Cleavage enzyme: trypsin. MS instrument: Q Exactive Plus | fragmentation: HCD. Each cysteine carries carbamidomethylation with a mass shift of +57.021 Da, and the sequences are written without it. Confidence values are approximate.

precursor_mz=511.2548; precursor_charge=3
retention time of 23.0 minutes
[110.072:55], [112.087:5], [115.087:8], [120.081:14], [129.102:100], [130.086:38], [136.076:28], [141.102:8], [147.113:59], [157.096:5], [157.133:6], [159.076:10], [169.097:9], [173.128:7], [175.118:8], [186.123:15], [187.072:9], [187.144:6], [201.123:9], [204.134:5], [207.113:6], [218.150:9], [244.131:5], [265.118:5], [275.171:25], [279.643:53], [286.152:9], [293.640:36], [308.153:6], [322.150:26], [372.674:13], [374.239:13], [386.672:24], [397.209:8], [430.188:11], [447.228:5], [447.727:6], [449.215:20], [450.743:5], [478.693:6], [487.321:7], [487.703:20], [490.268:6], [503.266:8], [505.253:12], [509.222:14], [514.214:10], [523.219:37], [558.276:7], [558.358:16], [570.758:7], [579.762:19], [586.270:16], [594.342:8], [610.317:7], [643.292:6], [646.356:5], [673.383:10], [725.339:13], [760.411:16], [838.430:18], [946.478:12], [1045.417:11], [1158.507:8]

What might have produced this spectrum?
REYHGESDALVGAK, 0.99

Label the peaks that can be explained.
147.113 y1+, 218.150 y2+, 275.171 y3+, 374.239 y4+, 487.321 y5+, 558.358 y6+, 673.383 y7+, 760.411 y8+, 946.478 y10+, 286.152 b2+, 449.215 b3+, 586.270 b4+, 293.640 b4++, 643.292 b5+, 322.150 b5++, 386.672 b6++, 430.188 b7++, 487.703 b8++, 1045.417 b9+, 523.219 b9++, 1158.507 b10+, 579.762 b10++, 129.102 y1-H2O+, 130.086 y1-NH3+, 201.123 y2-NH3+, 478.693 b8-H2O++, 514.214 b9-H2O++, 570.758 b10-H2O++, 558.276 a4+, 505.253 precursor-H2O+++, 157.096 internal VG, 159.076 internal GE-CO, 187.072 internal GE, 110.072 imm H, 112.087 imm R-NH3, 136.076 imm Y

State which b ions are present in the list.
b2, b3, b4, b5, b6, b7, b8, b9 and b10.

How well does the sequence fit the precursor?
The mass error is -0.1 ppm, as the calculated m/z is 511.2548.

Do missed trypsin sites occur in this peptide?
The missed-cleavage count is 1, with no cut after R1.